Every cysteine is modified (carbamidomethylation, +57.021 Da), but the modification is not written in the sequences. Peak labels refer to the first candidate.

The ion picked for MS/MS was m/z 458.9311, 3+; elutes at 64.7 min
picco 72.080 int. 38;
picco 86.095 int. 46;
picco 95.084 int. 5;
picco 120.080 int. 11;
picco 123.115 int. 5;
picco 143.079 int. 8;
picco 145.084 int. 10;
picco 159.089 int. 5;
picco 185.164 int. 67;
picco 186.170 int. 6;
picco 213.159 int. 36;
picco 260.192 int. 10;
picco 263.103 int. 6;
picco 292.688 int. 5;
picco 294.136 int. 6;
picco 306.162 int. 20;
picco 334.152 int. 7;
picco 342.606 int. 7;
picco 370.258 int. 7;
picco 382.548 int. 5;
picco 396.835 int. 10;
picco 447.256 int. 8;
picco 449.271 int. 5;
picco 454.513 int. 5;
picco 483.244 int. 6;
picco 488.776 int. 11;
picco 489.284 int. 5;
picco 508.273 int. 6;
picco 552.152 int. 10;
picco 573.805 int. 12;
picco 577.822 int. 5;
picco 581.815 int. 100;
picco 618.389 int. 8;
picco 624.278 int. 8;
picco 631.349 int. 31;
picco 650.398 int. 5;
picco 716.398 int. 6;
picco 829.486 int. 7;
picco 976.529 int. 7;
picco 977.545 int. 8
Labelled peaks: y7 = 716.40 | y8 +L = 829.49 | y9 +F = 976.53 | y9 2+ = 488.78 | y10 2+ +W = 581.82 | y11 2+ +V = 631.35 | b2 +LV = 213.16 | a2 = 185.16 | internal WF-CO = 306.16 | internal WF = 334.15 | imm. V = 72.08 | imm. L/I = 86.10 | imm. F = 120.08 | imm. W = 159.09
Interpretation: LVWFLDKPAASK 90%
Modified residues: none; From protein: Probable 6-phosphogluconolactonase (L484_026445, W9QW99); Residues whose order the peaks leave open: D6-K12

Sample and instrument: Organism of origin: Morus alba. Conditions of this sample: material: suspension culture cells; extract: total protein, phenol extraction, tryptic digest; time: 72 h. The digesting enzyme was trypsin. For these measurements the instrument was 6550 iFunnel Q-TOF LC/MS and fragmentation was done by CID.